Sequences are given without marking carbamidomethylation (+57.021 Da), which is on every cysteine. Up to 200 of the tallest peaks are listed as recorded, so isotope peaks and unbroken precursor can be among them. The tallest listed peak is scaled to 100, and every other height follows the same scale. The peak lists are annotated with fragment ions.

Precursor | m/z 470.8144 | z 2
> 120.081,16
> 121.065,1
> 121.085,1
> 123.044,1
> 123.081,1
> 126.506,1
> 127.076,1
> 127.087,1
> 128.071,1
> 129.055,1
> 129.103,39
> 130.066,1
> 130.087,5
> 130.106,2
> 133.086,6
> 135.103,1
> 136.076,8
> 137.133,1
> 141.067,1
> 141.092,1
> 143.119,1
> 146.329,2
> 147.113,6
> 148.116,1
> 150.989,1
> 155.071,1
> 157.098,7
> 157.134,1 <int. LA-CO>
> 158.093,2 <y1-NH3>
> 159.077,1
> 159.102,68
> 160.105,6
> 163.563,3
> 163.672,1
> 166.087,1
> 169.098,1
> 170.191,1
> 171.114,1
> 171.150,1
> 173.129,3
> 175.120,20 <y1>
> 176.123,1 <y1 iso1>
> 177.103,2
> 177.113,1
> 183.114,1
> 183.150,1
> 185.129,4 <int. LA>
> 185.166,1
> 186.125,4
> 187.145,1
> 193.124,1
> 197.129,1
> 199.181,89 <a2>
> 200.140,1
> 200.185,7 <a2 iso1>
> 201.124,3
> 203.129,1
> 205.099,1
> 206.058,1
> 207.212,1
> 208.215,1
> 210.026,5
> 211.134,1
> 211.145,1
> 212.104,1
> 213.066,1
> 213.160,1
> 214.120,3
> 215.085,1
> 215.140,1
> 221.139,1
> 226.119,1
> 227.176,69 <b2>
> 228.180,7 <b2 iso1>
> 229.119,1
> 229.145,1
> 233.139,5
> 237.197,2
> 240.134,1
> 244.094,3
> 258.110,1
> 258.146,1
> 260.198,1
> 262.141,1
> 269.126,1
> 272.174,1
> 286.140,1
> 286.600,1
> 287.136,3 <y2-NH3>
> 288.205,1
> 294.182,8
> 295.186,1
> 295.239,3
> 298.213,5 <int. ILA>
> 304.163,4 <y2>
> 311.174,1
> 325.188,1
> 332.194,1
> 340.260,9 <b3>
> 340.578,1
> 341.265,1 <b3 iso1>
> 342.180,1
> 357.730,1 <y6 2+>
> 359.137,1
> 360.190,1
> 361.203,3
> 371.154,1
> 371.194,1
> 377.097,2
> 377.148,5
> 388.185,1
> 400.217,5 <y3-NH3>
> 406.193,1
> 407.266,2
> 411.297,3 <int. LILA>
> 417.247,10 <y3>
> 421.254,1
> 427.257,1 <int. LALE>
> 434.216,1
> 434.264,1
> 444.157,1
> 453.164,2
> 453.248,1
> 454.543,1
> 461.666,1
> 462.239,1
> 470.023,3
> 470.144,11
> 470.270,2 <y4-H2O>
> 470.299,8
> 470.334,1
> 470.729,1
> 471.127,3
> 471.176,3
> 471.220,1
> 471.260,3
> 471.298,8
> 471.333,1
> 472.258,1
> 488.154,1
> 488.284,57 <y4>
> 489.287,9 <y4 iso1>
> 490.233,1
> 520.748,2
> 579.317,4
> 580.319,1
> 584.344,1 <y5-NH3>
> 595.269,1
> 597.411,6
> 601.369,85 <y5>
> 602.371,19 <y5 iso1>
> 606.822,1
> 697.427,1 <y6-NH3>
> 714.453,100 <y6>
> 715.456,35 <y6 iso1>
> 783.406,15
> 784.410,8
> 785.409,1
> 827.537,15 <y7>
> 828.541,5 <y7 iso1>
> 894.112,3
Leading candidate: LLILALER - secure
PTMs: none
Mass error: +2.7 ppm
Share of listed intensity explained: 59%
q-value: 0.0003
Taxon: Homo sapiens
Stretches of unproven order: none

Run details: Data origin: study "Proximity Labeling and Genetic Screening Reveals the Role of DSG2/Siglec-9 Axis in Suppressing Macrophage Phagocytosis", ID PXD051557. Sample: Homo sapiens. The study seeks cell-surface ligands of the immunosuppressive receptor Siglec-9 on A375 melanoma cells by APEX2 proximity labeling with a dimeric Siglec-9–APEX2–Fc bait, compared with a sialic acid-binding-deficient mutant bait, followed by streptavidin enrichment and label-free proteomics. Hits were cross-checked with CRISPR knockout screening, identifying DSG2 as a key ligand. Sample details: strain: A375 melanoma cell line; material: cells; extract: streptavidin enrichment of biotinylated proteins. Cleaved with trypsin. Instrument: Q Exactive, HCD.